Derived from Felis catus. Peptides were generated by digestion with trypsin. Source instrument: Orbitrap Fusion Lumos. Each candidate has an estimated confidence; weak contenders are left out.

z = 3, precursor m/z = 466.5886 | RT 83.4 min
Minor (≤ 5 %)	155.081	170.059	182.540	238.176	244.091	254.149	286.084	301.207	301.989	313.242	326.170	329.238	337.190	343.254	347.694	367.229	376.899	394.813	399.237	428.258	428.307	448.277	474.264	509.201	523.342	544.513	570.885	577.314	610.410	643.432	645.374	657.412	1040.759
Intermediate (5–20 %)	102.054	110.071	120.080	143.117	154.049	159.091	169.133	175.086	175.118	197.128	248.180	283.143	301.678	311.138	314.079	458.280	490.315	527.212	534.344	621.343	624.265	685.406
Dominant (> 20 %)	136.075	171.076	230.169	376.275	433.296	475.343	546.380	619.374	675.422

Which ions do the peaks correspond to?
y1	376.28
y2	475.34
y2++	238.18
y3	546.38
y4	675.42
b2	311.14
b4	527.21
b5	624.27
y4-H2O	657.41
b4-H2O	509.20
a2	283.14
internal PV-CO	169.13
internal PV	197.13
internal PVE	326.17
immonium E	102.05
immonium F	120.08
immonium Y	136.08
cleaved tag	230.17

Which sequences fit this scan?
FYTDPVEAVK[TMT6plex]
Reliability: 0.99